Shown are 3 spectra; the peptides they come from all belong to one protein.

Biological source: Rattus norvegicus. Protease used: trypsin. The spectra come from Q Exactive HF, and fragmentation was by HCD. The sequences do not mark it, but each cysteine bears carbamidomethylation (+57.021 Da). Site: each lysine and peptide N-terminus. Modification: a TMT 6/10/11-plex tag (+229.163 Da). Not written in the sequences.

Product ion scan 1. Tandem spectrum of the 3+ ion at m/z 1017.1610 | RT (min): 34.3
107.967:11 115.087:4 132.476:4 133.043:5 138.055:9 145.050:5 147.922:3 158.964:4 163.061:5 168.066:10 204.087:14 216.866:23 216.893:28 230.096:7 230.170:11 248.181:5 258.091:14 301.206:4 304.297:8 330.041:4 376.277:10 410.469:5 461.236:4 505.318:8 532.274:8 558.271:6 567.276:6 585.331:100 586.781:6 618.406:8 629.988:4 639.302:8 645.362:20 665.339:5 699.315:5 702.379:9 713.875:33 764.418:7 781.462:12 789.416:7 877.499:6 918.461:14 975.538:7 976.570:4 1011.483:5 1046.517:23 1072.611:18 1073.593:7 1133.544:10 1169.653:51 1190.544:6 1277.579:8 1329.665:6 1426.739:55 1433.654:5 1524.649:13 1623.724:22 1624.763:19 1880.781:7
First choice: ACALGSEQSGSSCVPCPPGHYIEK
Confidence: 99%
Close rivals: nothing close
Peaks accounted for: 585.33: y8²⁺, 1426.74: y10, 1169.65: y8, 713.88: y10²⁺, 1046.52: b8, 1623.72: b14, 645.36: b4, 1072.61: y7, 918.46: b7, 258.09: internal PC, 1524.65: b13, 781.46: y4, 230.17: intact tag, 1133.54: b9, 376.28: y1, 702.38: b5, 1277.58: b11, 618.41: y3, 532.27: b3, 505.32: y2, 975.54: y6, 789.42: b6, 1880.78: b16, 230.10: internal PC-CO, 1190.54: b10, 1329.67: y9, 133.04: C(cam) immonium, 1011.48: prec-NH3³⁺, 665.34: y9²⁺, 461.24: b2, 301.21: b1

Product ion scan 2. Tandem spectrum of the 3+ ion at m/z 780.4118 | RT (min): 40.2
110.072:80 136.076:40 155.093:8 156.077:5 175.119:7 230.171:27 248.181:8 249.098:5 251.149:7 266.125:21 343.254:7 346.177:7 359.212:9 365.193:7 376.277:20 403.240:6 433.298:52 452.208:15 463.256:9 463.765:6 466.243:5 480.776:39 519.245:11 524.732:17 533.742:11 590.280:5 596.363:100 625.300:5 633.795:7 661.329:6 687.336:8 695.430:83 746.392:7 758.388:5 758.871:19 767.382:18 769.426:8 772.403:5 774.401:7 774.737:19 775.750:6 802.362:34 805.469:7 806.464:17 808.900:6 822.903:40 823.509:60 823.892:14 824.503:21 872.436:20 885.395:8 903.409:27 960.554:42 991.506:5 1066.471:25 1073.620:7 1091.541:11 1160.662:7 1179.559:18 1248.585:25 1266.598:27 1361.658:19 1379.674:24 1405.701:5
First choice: ECPADTYLSIHQVYGK
Confidence: 99%
Close rivals: nothing close
Peaks accounted for: 596.36: y3, 695.43: y4, 110.07: H immonium, 433.30: y2, 960.55: y6, 822.90: b12²⁺, 136.08: Y immonium, 480.78: y6²⁺, 802.36: b5, 1266.60: b9, 230.17: intact tag, 903.41: b6, 1066.47: b7, 1248.59: b9-H2O, 1379.67: b10, 266.13: internal HQ, 872.44: b13²⁺, 376.28: y1, 1361.66: b10-H2O, 758.87: b11²⁺, 774.74: prec-NH3³⁺, 1179.56: b8, 806.46: y5-NH3, 519.25: b2, 359.21: b1, 769.43: y11²⁺, 687.34: b4, 885.40: b6-H2O, 251.15: internal IH, 774.40: prec-H2O³⁺, 365.19: internal HQV, 1160.66: y8, 466.24: internal SIHQ

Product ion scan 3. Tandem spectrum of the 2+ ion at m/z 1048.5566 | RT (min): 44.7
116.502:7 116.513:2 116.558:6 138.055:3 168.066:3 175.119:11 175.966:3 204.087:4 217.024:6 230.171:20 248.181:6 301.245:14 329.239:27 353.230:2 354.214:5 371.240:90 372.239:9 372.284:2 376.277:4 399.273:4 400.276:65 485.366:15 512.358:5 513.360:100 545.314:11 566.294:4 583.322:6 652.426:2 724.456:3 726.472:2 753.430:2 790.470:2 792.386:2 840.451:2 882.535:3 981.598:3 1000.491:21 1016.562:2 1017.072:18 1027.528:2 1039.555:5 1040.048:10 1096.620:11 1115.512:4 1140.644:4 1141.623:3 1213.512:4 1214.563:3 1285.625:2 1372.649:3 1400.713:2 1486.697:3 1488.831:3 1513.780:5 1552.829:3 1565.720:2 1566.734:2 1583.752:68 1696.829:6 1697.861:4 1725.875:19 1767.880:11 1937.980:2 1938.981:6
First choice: VAIPNSAVDCSGLPDPVR
Confidence: 99%
Close rivals: nothing close
Peaks accounted for: 513.36: b3, 371.24: y3, 1583.75: y15, 400.28: b2, 329.24: b1, 1000.49: y9, 230.17: intact tag, 1725.88: b15, 485.37: a3, 301.25: a1, 1767.88: y17, 1096.62: b9, 175.12: y1, 1040.05: prec-NH3²⁺, 583.32: y5, 1696.83: y16, 1513.78: b13, 354.21: y3-NH3, 1039.56: prec-H2O²⁺, 566.29: y5-NH3, 1115.51: y10, 981.60: b8, 1486.70: y14, 882.54: b7, 1372.65: y13, 724.46: b5, 792.39: y15²⁺, 1566.73: y15-NH3, 372.28: a2, 840.45: y8, 753.43: y7, 1400.71: b12, 353.23: y3-H2O, 1285.63: y12, 1565.72: y15-H2O

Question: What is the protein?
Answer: Similar to RIKEN cDNA 9330182L06 (Predicted), isoform CRA_a (Elapor2, A6K224).

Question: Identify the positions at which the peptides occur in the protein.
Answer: VAIPNSAVDCSGLPDPVR (81-98), ACALGSEQSGSSCVPCPPGHYIEK (605-628), ECPADTYLSIHQVYGK (635-650).

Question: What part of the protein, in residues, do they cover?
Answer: The sequence coverage is 58 of 1027 residues, equal to 6%.